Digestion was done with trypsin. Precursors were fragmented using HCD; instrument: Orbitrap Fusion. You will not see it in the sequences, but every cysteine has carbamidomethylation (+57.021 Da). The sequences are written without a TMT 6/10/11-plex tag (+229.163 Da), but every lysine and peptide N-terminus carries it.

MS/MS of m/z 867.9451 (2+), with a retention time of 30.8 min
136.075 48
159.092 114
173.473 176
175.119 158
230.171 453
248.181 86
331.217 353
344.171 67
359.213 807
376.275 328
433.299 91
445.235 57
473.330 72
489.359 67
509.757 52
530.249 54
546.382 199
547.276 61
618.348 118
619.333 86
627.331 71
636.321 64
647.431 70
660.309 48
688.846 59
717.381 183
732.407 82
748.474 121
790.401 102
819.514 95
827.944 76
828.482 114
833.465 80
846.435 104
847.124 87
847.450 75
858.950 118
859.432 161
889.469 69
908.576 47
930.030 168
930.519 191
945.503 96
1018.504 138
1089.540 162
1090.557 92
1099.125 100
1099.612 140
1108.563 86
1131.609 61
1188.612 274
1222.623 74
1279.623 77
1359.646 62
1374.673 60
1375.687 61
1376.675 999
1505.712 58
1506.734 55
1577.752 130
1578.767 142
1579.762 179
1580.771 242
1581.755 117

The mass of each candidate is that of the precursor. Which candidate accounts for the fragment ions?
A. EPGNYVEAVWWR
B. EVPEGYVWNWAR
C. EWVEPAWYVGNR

EPGNYVEAVWWR, choice A. b and y ions matched to peaks: 18 for A, 4 for B and 4 for C.

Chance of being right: 99%
Marked peaks: y11 (1376.675), b1 (359.213), whole tag (230.171), a1 (331.217), b9 (1188.612), y5 (717.381), b8 (1089.540), prec-NH3^2+ (859.432), y1 (175.119), b7 (1018.504), prec-H2O^2+ (858.950), imm. W (159.092), y6 (846.435), b5 (790.401), y7 (945.503), y8-H2O (1090.557), y8 (1108.563), y10 (1279.623), y9 (1222.623), b4 (627.331), b6 (889.469), y2-NH3 (344.171), y11-NH3 (1359.646), y3 (547.276), b10 isotope (1375.687), b10 (1374.673), y11^2+ (688.846), y3-NH3 (530.249), imm. Y (136.075)